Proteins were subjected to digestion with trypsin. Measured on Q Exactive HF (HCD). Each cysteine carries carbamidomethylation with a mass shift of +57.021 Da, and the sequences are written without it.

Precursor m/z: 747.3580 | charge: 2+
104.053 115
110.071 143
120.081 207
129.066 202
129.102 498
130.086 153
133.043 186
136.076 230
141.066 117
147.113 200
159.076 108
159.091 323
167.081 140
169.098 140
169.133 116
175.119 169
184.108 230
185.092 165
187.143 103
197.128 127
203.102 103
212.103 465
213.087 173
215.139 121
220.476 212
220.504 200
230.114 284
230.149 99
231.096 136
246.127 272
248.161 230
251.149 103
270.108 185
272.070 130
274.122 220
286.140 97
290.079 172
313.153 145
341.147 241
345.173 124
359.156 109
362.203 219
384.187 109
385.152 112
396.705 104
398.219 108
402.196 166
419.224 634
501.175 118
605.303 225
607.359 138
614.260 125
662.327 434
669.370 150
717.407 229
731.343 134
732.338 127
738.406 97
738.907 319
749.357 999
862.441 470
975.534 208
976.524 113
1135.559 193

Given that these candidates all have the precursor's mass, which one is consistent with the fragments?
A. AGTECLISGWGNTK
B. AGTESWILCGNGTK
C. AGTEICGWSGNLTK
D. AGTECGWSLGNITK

AGTECLISGWGNTK, listed as A. Match counts for b and y ions: 13 for A, 9 for B, 7 for C and 7 for D.

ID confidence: very high, 99%
Peak identities:
| m/z | ion |
|---|---|
| 129.066 | b2 |
| 129.102 | y1-H2O |
| 130.086 | y1-NH3 |
| 133.043 | immonium C(cam) |
| 141.066 | int. GT-H2O |
| 147.113 | y1 |
| 159.076 | int. GT |
| 159.091 | immonium W |
| 203.102 | int. TE-CO |
| 212.103 | b3-H2O |
| 213.087 | int. TE-H2O |
| 230.114 | b3 |
| 230.149 | y2-H2O |
| 231.096 | int. TE |
| 246.127 | int. CL-CO |
| 248.161 | y2 |
| 272.070 | int. EC-H2O |
| 274.122 | int. CL |
| 290.079 | int. EC |
| 341.147 | b4-H2O |
| 345.173 | y3-NH3 |
| 359.156 | b4 |
| 362.203 | y3 |
| 402.196 | y4-NH3 |
| 419.224 | y4 |
| 501.175 | b5-H2O |
| 605.303 | y5 |
| 614.260 | b6-H2O |
| 662.327 | y6 |
| 731.343 | y7-H2O |
| 732.338 | y7-NH3 |
| 749.357 | y7 |
| 862.441 | y8 |
| 975.534 | y9 |
| 1135.559 | y10 |